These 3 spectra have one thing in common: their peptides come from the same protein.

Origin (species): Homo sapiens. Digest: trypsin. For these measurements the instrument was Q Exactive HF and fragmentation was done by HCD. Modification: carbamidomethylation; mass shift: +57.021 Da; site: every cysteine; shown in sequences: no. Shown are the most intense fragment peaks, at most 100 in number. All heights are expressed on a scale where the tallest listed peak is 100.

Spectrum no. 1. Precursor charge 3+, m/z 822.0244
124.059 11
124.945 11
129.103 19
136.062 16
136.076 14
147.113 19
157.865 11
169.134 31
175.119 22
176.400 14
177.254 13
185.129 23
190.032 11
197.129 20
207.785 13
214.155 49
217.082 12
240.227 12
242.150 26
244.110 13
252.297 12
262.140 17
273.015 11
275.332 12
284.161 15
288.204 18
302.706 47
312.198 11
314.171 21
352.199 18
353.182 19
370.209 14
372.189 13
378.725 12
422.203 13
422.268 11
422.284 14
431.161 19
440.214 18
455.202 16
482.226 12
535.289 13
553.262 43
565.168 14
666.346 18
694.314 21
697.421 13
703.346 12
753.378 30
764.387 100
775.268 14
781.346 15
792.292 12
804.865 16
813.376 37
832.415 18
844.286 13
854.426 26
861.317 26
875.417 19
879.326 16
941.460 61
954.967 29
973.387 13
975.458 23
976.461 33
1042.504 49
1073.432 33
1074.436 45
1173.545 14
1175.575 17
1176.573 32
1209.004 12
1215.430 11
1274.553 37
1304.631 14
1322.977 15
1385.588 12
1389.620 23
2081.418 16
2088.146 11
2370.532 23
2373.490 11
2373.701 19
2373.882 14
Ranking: {"QGS(ph)PDQVSPVSEMTSTSLYQDK": "99%"}
Explained peaks: 147.113 y_1, 262.140 y_2, 553.262 y_4, 666.346 y_5, 753.378 y_6, 854.426 y_7, 941.460 y_8, 1042.504 y_9, 1173.545 y_10, 1389.620 y_12, 565.168 b_5, 792.292 b_7, 879.326 b_8, 129.103 y_1-18, 372.189 y_3-18, 694.314 b_7-98, 775.268 b_7-17, 781.346 b_8-98, 861.317 b_8-18, 284.161 int. VSP, 440.214 int. PDQV, 136.076 imm Y

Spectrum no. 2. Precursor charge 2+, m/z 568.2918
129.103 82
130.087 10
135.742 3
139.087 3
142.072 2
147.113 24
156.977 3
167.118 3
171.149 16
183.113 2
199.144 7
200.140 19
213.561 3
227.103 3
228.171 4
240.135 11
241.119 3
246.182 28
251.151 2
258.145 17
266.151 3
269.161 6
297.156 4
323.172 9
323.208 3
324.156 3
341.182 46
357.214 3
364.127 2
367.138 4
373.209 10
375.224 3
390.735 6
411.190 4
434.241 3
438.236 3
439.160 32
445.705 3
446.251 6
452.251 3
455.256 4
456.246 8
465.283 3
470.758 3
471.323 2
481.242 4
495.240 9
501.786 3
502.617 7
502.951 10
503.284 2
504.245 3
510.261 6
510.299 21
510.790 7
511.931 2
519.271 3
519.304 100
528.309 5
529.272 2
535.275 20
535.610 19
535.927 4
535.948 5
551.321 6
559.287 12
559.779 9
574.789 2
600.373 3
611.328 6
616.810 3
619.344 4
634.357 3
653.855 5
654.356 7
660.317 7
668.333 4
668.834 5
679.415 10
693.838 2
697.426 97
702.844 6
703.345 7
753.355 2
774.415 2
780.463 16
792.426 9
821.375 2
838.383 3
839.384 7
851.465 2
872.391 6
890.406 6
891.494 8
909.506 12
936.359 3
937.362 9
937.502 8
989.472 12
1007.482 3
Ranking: {"KET(ph)PPKEVK": "99%"}
Explained peaks: 147.113 y_1, 246.182 y_2, 375.224 y_3, 600.373 y_5, 697.426 y_6, 1007.482 y_8, 504.245 y_8(2+), 258.145 b_2, 439.160 b_3, 890.406 b_7, 445.705 b_7(2+), 989.472 b_8, 495.240 b_8(2+), 129.103 y_1-18, 130.087 y_1-17, 228.171 y_2-18, 357.214 y_3-18, 679.415 y_6-18, 780.463 y_7-98, 390.735 y_7-98(2+), 909.506 y_8-98, 455.256 y_8-98(2+), 240.135 b_2-18, 241.119 b_2-17, 341.182 b_3-98, 438.236 b_4-98, 792.426 b_7-98, 872.391 b_7-18, 891.494 b_8-98, 446.251 b_8-98(2+), 519.304 precursor-98(2+), 559.287 precursor-18(2+), 559.779 precursor-17(2+), 323.208 int. PPK, 452.251 int. PPKE, 551.321 int. PPKEV

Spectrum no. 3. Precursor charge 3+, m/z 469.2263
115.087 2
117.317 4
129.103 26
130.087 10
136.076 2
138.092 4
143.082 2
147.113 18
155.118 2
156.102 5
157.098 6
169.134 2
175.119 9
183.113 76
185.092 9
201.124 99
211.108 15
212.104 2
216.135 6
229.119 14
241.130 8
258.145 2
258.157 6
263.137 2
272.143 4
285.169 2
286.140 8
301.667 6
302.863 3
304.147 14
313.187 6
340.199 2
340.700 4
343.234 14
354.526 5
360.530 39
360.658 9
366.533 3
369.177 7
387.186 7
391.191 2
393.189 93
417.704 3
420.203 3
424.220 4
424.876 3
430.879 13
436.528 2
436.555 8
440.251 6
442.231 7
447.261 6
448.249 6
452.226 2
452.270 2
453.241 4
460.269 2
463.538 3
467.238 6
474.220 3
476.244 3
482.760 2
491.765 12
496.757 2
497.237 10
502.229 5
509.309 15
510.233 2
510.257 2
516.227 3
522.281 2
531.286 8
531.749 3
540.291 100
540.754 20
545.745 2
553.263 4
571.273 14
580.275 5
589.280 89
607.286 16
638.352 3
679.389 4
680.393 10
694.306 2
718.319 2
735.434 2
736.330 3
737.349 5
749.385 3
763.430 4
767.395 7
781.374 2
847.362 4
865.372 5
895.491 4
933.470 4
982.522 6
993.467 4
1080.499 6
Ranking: {"EVPSKEEPS(ph)PVK": "99%"}
Explained peaks: 147.113 y_1, 343.234 y_3, 510.233 y_4, 607.286 y_5, 304.147 y_5(2+), 736.330 y_6, 865.372 y_7, 993.467 y_8, 497.237 y_8(2+), 1080.499 y_9, 540.754 y_9(2+), 589.280 y_10(2+), 393.189 y_10(3+), 229.119 b_2, 129.103 y_1-18, 130.087 y_1-17, 509.309 y_5-98, 638.352 y_6-98, 718.319 y_6-18, 767.395 y_7-98, 847.362 y_7-18, 895.491 y_8-98, 448.249 y_8-98(2+), 982.522 y_9-98, 491.765 y_9-98(2+), 540.291 y_10-98(2+), 580.275 y_10-18(2+), 211.108 b_2-18, 781.374 b_7-18, 391.191 b_7-18(2+), 201.124 a_2, 157.098 int. PS-28, 185.092 int. PS, 216.135 int. SK, 258.145 int. KE, 313.187 int. PSK, 369.177 int. KEE-18, 387.186 int. KEE, 442.231 int. PSKE, 474.220 int. SKEE, 571.273 int. PSKEE

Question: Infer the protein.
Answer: Microtubule-associated protein 1B (MAP1B, P46821).